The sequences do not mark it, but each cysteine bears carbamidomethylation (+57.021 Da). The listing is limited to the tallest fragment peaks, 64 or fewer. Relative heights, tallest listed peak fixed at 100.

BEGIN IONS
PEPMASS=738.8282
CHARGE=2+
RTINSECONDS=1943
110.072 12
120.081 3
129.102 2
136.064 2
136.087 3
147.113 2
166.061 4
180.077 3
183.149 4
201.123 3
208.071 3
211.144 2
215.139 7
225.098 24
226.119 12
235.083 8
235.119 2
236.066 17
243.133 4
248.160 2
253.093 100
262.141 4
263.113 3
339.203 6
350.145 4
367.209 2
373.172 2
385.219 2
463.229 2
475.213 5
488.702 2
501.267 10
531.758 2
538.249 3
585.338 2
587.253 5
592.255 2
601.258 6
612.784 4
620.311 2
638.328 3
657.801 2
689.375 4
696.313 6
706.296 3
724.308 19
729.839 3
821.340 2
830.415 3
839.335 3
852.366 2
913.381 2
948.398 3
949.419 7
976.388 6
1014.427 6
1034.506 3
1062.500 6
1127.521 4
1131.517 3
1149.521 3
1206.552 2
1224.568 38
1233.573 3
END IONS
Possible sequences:
#1 DHPLTCDHPQLSG	0.99
PTMs: only the fixed ones; Formula: C61H93N19O22S; Calculated monoisotopic mass: 1475.6463 Da; Explained intensity: 75%; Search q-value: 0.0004; Protein's organism: Homo sapiens; Termini: one end was not made by the enzyme; Stretches of unproven order: D1-H2, P9-Q10, S12-G13
Identified fragments:
ion	m/z
imm. H	110.07
internal PL-CO	183.15
internal LS	201.12
internal PL	211.14
internal LT	215.14
a2	225.10
internal PQ	226.12
b2-H2O	235.08
internal HP	235.12
b2	253.09
internal PQL	339.20
b3	350.15
b4	463.23
b8^2	488.70
y5	501.27
internal PLTCD	587.25
b10-H2O^2	592.26
b10^2	601.26
y11^2	612.78
y6-H2O	620.31
y6	638.33
b11^2	657.80
a6	696.31
b6-H2O	706.30
b6	724.31
b7	839.34
y8	913.38
a8	948.40
b8	976.39
y9	1014.43
y10	1127.52
y11-H2O	1206.55
y11	1224.57

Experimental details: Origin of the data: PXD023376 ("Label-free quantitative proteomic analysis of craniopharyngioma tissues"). Biological source: Homo sapiens. Experimental condition: material: tumor tissue; clinical group: adamantinomatous craniopharyngioma. The proteins had been digested by trypsin. Peptides were fragmented with HCD and the spectra were recorded on Q Exactive Plus.